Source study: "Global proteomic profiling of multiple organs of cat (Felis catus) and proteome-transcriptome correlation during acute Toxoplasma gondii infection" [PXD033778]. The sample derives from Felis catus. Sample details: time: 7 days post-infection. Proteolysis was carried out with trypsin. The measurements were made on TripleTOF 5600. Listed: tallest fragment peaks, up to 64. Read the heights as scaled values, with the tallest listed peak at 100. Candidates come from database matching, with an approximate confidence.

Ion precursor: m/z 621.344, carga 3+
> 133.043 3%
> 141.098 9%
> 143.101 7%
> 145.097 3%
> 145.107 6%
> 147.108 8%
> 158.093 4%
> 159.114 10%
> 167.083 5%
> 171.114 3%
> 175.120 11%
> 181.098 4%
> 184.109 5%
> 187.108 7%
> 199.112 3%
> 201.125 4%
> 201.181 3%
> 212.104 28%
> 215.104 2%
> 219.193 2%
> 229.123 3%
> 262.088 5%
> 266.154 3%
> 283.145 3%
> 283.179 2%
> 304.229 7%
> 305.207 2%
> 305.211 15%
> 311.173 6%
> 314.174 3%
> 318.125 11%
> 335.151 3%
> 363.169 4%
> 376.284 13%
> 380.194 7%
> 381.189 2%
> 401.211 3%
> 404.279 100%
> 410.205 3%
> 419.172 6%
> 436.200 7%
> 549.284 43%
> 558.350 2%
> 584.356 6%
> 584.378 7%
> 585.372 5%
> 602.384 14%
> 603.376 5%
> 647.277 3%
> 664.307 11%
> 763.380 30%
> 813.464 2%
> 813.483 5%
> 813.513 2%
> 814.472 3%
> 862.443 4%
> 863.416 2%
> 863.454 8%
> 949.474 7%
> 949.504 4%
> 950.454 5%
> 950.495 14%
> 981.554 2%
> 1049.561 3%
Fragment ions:
- 175.120: y1
- 335.151: y2
- 436.200: y3
- 549.284: y4
- 664.307: y5
- 763.380: y6
- 862.443: y7
- 949.474: y8
- 404.279: b1
- 602.384: b3
- 813.483: b5
- 158.093: y1-NH3
- 318.125: y2-NH3
- 419.172: y3-NH3
- 647.277: y5-NH3
- 584.378: b3-H2O
- 376.284: a1
- 159.114: internal VS-CO
- 184.109: internal PN-CO
- 187.108: internal VS
- 212.104: internal PN
- 215.104: internal VD
- 262.088: internal TC[Carbamidomethyl]
- 311.173: internal PNV
- 314.174: internal VVD
- 410.205: internal PTPN
- 133.043: C(cam) immonium
- 863.454: y7 isotope
First choice: [iTRAQ8plex]-VPTPNVSVVDLTC[Carbamidomethyl]R at M+1 (probable)
Modifications: an iTRAQ 8-plex tag on the N-terminus and carbamidomethylation on C13
Molecular formula: C73[13C]7H137N22[15N]O25S
Explained intensity: 69%
Bonds covered: 11 of 13